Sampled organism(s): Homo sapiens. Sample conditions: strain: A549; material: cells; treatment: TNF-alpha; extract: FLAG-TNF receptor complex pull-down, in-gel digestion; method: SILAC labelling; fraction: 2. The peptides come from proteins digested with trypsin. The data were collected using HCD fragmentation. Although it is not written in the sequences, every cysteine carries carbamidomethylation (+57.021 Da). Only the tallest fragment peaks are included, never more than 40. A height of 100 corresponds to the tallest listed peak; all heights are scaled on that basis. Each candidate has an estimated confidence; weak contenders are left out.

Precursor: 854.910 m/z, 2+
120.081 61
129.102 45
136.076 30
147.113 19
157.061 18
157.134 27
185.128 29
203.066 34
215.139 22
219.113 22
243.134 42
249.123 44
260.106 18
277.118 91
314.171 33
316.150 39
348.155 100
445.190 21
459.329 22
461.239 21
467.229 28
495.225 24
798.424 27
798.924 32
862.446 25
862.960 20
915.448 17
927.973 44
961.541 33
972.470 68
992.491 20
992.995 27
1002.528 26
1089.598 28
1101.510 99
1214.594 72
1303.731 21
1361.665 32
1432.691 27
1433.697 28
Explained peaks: imm. F = 120.081; y1-18 = 129.102; imm. Y = 136.076; y1 = 147.113; IE-28 internal = 215.139; AF internal = 219.113; IE internal = 243.134; a2 = 249.123; b2 = 277.118; b3 = 348.155; EAFI internal = 461.239; a4 = 467.229; b4 = 495.225; y7 = 915.448; y8 = 972.470; y9 = 1101.510; y10 = 1214.594; y11 = 1361.665; y12 = 1432.691; y12 13C = 1433.697
Best match: FEAFIEGSFEEYLK
Match confidence: almost certain
Chemical formula: C82H113N15O25 | Monoisotopic mass: 1707.8032 Da | Explained intensity: 62% | Source protein: OTU domain-containing protein 4 (OTUD4, Q01804) | Species: Homo sapiens | Precursor neutral mass: 1707.805 Da | Order taken from the database: F1-E2, S8-L13